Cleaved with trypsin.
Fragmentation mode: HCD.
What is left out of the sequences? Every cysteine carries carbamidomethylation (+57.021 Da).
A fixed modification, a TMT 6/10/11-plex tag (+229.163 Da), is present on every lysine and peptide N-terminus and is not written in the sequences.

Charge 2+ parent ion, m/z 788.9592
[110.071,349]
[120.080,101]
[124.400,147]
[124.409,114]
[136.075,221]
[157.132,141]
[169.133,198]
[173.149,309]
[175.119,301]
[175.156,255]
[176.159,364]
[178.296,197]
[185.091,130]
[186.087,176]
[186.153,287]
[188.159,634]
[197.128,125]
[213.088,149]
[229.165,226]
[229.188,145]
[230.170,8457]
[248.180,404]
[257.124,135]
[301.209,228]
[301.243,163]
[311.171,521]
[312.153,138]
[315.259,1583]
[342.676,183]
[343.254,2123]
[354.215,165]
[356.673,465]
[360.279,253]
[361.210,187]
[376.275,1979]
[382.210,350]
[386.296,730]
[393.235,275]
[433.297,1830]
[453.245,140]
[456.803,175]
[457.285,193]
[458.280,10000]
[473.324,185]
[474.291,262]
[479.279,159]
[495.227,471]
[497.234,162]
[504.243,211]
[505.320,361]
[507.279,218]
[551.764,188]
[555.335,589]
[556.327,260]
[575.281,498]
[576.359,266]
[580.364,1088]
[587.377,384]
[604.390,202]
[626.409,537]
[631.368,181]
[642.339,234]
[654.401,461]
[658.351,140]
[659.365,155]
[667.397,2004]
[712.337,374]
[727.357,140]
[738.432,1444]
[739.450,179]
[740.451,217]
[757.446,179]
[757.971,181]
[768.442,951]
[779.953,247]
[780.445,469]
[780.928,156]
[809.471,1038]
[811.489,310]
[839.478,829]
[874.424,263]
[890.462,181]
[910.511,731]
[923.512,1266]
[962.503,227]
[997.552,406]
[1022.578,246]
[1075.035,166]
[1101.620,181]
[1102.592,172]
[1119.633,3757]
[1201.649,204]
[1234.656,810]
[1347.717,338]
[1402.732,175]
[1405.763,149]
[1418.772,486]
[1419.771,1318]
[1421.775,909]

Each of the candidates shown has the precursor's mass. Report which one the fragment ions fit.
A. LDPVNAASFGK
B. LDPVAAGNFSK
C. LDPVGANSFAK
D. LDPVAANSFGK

Select A (LDPVNAASFGK). For the b and y ions, the match counts are 19 for A, 10 for B, 10 for C and 15 for D.

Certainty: 99%
Fragment assignments:
| m/z | ion |
|---|---|
| 120.080 | immonium F |
| 169.133 | int(PV-28) |
| 185.091 | int(DP-28) |
| 186.087 | int(NA) |
| 197.128 | int(PV) |
| 213.088 | int(DP) |
| 230.170 | cleaved tag |
| 257.124 | int(NAA) |
| 311.171 | int(PVN) |
| 312.153 | int(DPV) |
| 315.259 | a1 |
| 343.254 | b1 |
| 361.210 | y5-17^2 |
| 376.275 | y1 |
| 382.210 | int(PVNA) |
| 433.297 | y2 |
| 453.245 | int(PVNAA) |
| 458.280 | b2 |
| 555.335 | b3 |
| 580.364 | y3 |
| 626.409 | a4 |
| 654.401 | b4 |
| 667.397 | y4 |
| 738.432 | y5 |
| 740.451 | a5 |
| 768.442 | b5 |
| 779.953 | parent-18^2 |
| 780.445 | parent-17^2 |
| 809.471 | y6 |
| 811.489 | a6 |
| 839.478 | b6 |
| 910.511 | b7 |
| 923.512 | y7 |
| 997.552 | b8 |
| 1022.578 | y8 |
| 1101.620 | y9-18 |
| 1119.633 | y9 |
| 1201.649 | b10 |
| 1234.656 | y10 |